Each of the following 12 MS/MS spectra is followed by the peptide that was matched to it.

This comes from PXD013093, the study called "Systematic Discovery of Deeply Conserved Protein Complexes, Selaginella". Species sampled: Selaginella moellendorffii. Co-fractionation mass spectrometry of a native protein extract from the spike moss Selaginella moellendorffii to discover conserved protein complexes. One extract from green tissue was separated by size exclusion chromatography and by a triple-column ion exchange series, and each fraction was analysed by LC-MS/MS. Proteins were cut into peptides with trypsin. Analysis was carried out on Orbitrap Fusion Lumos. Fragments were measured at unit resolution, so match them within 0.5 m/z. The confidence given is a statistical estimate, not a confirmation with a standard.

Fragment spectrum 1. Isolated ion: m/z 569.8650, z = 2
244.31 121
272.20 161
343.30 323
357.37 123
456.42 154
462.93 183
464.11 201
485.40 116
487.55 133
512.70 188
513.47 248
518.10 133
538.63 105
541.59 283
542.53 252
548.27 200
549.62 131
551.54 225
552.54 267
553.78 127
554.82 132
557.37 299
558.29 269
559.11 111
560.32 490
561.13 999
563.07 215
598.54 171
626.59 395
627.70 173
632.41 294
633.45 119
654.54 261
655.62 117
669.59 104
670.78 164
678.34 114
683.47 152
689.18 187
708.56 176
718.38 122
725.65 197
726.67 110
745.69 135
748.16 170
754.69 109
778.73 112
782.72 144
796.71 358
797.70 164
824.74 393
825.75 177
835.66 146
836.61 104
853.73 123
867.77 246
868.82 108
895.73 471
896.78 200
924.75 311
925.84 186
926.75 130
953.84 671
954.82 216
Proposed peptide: GKEGLIALLPK [0.99]
Modified residues: none; Elemental formula: C53H95N13O14; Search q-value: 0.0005; Residues the ladder does not order: G1-K2, G4-L5, P10-K11
Peak identities: 244.31 y2 | 357.37 y3 | 485.40 b5 | 541.59 y5 | 561.13 p-H2O 2+ | 598.54 b6 | 654.54 y6 | 655.62 y6 M+1 | 669.59 b7 | 782.72 b8 | 824.74 y8 | 825.75 y8 M+1 | 895.73 b9 | 896.78 b9 M+1 | 953.84 y9 | 954.82 y9 M+1

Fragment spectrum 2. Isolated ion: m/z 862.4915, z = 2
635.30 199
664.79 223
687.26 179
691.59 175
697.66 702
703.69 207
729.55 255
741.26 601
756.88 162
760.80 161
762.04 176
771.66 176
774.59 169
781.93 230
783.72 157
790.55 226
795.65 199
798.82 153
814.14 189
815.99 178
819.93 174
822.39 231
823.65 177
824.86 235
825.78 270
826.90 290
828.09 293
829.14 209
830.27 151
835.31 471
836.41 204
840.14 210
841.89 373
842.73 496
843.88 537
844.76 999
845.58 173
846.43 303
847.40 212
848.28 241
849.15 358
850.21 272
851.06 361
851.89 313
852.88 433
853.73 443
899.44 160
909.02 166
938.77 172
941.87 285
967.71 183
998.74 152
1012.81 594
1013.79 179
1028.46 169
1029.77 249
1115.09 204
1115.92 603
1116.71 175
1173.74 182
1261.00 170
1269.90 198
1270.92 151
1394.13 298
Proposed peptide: GSVSPNGLAVLTLDRPK [0.90]
Modified residues: none; Elemental formula: C75H130N22O24; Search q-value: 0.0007; Residues the ladder does not order: G1-S4, P5-L8, T12-K17
Peak identities: 697.66 y13 2+ | 729.55 y6 | 741.26 y14 2+ or b15 2+ | 783.72 b9 | 842.73 y7 | 853.73 p-H2O 2+ | 941.87 y8 | 1012.81 y9 | 1013.79 y9 M+1 | 1394.13 y13

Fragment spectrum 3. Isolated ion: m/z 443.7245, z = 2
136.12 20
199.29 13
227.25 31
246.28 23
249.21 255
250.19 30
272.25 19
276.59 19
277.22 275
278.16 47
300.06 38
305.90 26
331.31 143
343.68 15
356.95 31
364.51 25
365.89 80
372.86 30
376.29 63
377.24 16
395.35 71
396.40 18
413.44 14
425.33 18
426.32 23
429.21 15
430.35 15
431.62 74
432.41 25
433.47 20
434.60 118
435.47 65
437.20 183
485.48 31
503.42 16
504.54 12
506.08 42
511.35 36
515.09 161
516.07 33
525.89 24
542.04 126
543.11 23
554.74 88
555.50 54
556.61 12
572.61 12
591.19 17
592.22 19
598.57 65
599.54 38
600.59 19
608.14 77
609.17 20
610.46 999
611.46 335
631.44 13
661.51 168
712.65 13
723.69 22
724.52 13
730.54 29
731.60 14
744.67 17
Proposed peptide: YLYASNR [0.98]
Modified residues: none; Elemental formula: C40H59N11O12; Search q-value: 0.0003; Species: Selaginella moellendorffii; Residues the ladder does not order: Y1-L2, Y3-A4, S5-R7
Peak identities: 249.21 a2 | 277.22 b2 | 376.29 y3 | 377.24 y3 M+1 | 434.60 p-H2O 2+ | 511.35 b4 | 610.46 y5 | 611.46 y5 M+1

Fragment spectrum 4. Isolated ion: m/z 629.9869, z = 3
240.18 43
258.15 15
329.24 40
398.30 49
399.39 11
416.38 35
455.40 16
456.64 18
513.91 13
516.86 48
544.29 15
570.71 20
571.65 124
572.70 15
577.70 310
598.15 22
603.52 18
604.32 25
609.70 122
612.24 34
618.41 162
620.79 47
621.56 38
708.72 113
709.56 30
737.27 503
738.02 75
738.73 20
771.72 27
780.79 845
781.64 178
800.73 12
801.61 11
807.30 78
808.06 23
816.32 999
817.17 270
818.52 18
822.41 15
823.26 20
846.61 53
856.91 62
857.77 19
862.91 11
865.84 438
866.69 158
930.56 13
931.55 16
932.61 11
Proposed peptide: GTVASGFELDAEGHVTAVK [0.99]
Modified residues: none; Elemental formula: C82H130N22O29; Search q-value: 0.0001; Residues the ladder does not order: G1-T2, F7-K19
Peak identities: 240.18 b3-H2O | 329.24 b4 | 398.30 b5-H2O | 399.39 b5-H2O M+1 | 416.38 b5 | 571.65 y17-H2O 3+ | 577.70 y17 3+ | 708.72 y13 2+ | 737.27 y14 2+ | 771.72 y15-H2O 2+ | 780.79 y15 2+ | 816.32 y16 2+ | 865.84 y17 2+

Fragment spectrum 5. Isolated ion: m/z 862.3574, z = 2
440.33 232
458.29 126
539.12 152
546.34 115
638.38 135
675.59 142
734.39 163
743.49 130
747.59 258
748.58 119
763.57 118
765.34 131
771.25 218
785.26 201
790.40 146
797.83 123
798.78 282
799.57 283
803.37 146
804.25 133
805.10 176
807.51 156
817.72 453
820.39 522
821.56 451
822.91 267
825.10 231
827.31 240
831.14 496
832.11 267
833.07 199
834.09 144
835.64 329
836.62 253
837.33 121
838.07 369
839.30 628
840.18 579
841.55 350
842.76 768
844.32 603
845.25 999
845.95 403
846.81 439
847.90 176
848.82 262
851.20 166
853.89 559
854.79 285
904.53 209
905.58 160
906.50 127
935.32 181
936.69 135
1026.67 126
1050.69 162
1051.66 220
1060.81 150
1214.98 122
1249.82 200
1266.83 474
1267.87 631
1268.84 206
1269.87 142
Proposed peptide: GAETVSEDDGPTM[+15.9949]NER [0.90]
Modified residues: oxidation on M13; Elemental formula: C66H106N20O32S; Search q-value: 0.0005; Species: Selaginella moellendorffii; Residues the ladder does not order: G1-V5, S6-D8, P11-R16
Peak identities: 440.33 b5-H2O | 458.29 b5 | 763.57 y6 | 771.25 b8-H2O | 803.37 y7-NH3 | 820.39 y7 | 904.53 b9 | 935.32 y8

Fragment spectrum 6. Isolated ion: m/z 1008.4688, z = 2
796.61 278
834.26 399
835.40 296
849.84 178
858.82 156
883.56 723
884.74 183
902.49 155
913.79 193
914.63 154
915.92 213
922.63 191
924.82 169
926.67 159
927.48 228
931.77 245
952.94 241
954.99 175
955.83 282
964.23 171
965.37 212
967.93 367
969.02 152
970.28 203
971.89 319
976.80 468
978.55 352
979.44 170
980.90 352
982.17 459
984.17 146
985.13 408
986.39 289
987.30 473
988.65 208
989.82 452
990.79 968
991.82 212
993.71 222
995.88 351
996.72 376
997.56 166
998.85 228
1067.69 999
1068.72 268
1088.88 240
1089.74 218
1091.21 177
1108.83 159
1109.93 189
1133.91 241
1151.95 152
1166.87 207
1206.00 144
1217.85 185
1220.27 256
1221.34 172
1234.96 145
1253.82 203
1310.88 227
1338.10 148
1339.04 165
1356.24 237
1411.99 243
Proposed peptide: LTEFNTGSVALSSEEM[+15.9949]ER [0.90]
Modified residues: oxidation on M16; Elemental formula: C83H134N22O34S; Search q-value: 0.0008; Species: Selaginella moellendorffii; Residues the ladder does not order: L1-N5, S13-R18
Peak identities: 796.61 y6 | 883.56 y7 | 884.74 y7 M+1 | 996.72 y8 | 997.56 y8 M+1 | 1067.69 y9 | 1068.72 y9 M+1 | 1133.91 b11 | 1166.87 y10 | 1253.82 y11 | 1310.88 y12 | 1411.99 y13

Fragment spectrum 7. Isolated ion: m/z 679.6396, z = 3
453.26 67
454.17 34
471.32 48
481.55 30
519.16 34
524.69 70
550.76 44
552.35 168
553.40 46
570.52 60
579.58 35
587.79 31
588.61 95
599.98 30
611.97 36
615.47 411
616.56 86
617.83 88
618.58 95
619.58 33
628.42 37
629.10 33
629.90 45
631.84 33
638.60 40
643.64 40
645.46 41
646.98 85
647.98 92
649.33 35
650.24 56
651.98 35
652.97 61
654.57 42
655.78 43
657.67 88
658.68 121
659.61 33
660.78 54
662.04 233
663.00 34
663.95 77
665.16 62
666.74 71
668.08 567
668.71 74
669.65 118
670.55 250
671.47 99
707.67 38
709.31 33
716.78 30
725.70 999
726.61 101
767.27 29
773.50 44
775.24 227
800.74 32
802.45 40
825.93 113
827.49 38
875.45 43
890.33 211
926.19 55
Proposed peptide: EEETVTNWSNTHEAHPR [0.85]; or other [0.15]
Modified residues: none; Elemental formula: C85H125N27O32; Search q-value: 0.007; Residues the ladder does not order: E3-V5, T6-N7, W8-R17
Peak identities: 617.83 y10 2+ | 725.70 y12 2+ | 775.24 y13 2+ or a7 | 890.33 y15 2+

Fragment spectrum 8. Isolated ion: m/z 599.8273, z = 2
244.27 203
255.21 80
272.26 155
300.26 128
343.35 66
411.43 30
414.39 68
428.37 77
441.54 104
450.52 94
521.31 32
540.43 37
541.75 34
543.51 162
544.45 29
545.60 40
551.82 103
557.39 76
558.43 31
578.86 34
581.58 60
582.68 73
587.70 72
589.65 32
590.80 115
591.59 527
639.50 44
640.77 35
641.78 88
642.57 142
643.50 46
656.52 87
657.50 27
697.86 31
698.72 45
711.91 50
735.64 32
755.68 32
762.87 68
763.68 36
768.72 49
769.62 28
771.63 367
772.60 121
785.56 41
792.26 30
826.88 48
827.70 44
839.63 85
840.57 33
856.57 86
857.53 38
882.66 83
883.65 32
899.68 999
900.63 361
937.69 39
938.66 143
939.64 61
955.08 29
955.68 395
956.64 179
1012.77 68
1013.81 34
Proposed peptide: WLQEVEAVPK [0.99]
Modified residues: none; Elemental formula: C56H87N13O16; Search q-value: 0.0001; Residues the ladder does not order: P9-K10
Peak identities: 244.27 y2 | 272.26 a2 or y5 2+ | 300.26 b2 | 343.35 y3 | 411.43 b3-NH3 | 414.39 y4 | 428.37 b3 | 441.54 y8-H2O 2+ | 450.52 y8 2+ | 540.43 b4-NH3 | 543.51 y5 | 544.45 y5 M+1 | 557.39 b4 | 558.43 b4 M+1 | 590.80 p-H2O 2+ | 639.50 b5-NH3 | 642.57 y6 | 643.50 y6 M+1 | 656.52 b5 | 657.50 b5 M+1 | 771.63 y7 | 772.60 y7 M+1 | 785.56 b6 | 839.63 b7-NH3 | 840.57 b7-NH3 M+1 | 856.57 b7 | 857.53 b7 M+1 | 882.66 y8-NH3 | 883.65 y8-NH3 M+1 | 899.68 y8 | 900.63 y8 M+1 | 937.69 b8-H2O | 938.66 b8-NH3 | 939.64 b8-NH3 M+1 | 955.68 b8 | 956.64 b8 M+1 | 1012.77 y9 | 1013.81 y9 M+1

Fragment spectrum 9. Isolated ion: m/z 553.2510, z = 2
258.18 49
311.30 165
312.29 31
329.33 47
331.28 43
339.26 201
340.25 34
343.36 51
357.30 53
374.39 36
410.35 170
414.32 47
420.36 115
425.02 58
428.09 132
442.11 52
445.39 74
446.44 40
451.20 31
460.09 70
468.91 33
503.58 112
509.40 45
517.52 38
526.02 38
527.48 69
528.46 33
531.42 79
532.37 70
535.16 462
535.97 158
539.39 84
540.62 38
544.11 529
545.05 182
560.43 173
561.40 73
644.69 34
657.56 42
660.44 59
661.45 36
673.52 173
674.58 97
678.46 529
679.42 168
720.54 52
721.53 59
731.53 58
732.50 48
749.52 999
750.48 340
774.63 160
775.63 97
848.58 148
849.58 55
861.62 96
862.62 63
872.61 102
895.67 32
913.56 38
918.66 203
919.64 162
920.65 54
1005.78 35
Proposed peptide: EGAVAEENMR [0.99]
Modified residues: none; Elemental formula: C43H72N14O18S; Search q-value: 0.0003; Residues the ladder does not order: E1-A3, N8-R10
Peak identities: 258.18 b3 | 329.33 a4 | 339.26 b4-H2O | 357.30 b4 | 410.35 b5-H2O | 420.36 y3 | 531.42 y4-H2O | 539.39 b6-H2O | 544.11 p-H2O 2+ | 660.44 y5-H2O | 678.46 y5 | 679.42 y5 M+1 | 731.53 y6-H2O | 749.52 y6 | 750.48 y6 M+1 | 848.58 y7 | 849.58 y7 M+1 | 913.56 b9-H2O

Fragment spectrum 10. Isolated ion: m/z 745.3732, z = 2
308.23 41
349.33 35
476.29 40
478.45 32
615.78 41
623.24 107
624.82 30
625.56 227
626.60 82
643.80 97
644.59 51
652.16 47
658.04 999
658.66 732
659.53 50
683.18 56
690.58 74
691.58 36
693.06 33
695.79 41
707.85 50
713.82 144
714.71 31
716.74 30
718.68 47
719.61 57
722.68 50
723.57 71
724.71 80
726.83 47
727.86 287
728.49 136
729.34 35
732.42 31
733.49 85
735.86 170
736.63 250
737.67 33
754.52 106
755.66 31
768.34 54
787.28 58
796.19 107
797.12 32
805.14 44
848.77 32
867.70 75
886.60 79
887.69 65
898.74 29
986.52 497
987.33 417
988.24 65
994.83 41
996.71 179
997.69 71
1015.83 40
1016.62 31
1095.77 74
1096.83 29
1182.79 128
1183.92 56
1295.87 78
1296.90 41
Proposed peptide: GHLSVELPM[+15.9949]DTFK [0.90]
Modified residues: oxidation on M9; Elemental formula: C66H104N16O21S; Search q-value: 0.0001; Residues the ladder does not order: G1-H2, S4-V5, P8-K13
Peak identities: 308.23 b3 | 718.68 b7-H2O | 754.52 y6 | 755.66 y6 M+1 | 867.70 y7 | 996.71 y8 | 997.69 y8 M+1 | 1182.79 y10 | 1183.92 y10 M+1 | 1295.87 y11 | 1296.90 y11 M+1

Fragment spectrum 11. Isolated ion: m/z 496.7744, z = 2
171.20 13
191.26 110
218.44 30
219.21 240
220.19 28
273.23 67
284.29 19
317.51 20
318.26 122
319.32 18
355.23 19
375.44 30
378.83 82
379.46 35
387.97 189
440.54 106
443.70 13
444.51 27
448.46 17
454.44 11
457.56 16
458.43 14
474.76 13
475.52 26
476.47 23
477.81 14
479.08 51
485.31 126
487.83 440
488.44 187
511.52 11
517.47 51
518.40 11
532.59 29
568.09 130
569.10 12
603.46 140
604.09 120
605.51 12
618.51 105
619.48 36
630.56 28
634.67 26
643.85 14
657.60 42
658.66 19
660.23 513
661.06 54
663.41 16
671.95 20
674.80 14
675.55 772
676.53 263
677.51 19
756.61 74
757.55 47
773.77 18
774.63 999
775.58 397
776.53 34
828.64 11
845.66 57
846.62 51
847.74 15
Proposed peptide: FAVGTEAVAK [0.99]
Modified residues: none; Elemental formula: C45H73N11O14; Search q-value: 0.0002; Residues the ladder does not order: E6-A7
Peak identities: 191.26 a2 | 218.44 y2 | 219.21 b2 | 317.51 y3 | 318.26 b3 | 375.44 b4 | 387.97 y8 2+ | 476.47 b5 | 487.83 p-H2O 2+ | 517.47 y5 | 518.40 y5 M+1 | 618.51 y6 | 619.48 y6 M+1 | 657.60 y7-H2O | 658.66 y7-H2O M+1 | 675.55 y7 | 676.53 b7 | 677.51 b7 M+1 | 756.61 y8-H2O | 774.63 y8 | 845.66 y9 | 846.62 b9 | 847.74 b9 M+1

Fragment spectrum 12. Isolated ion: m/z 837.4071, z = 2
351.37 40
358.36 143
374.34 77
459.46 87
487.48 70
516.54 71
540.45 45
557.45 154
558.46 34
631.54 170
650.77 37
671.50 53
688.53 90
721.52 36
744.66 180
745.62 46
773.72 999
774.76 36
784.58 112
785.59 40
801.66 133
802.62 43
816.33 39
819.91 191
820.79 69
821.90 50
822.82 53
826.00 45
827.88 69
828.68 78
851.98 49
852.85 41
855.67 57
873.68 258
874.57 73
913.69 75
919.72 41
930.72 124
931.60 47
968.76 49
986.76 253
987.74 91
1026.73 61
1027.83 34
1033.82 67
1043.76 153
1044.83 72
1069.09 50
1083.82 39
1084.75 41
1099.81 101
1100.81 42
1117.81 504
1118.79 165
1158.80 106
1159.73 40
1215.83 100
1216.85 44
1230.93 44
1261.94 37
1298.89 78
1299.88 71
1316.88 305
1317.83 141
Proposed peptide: DVDNIMLELDGTPNK [0.99]
Modified residues: none; Elemental formula: C70H116N18O27S; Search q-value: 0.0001; Residues the ladder does not order: D1-N4, P13-K15
Peak identities: 358.36 y3 | 459.46 y4 | 516.54 y5 | 540.45 b5-NH3 | 557.45 b5 | 558.46 b5 M+1 | 631.54 y6 | 671.50 b6-NH3 | 688.53 b6 | 744.66 y7 | 745.62 y7 M+1 | 784.58 b7-NH3 | 785.59 b7-NH3 M+1 | 801.66 b7 | 802.62 b7 M+1 | 828.68 p-H2O 2+ | 855.67 y8-H2O | 873.68 y8 | 874.57 y8 M+1 | 913.69 b8-NH3 | 930.72 b8 | 931.60 b8 M+1 | 968.76 y9-H2O | 986.76 y9 | 987.74 y9 M+1 | 1026.73 b9-NH3 | 1027.83 b9-NH3 M+1 | 1043.76 b9 | 1044.83 b9 M+1 | 1099.81 y10-H2O | 1117.81 y10 | 1118.79 y10 M+1 | 1158.80 b10 | 1159.73 b10 M+1 | 1215.83 b11 | 1216.85 b11 M+1 | 1230.93 y11 | 1298.89 b12-H2O | 1316.88 b12 | 1317.83 b12 M+1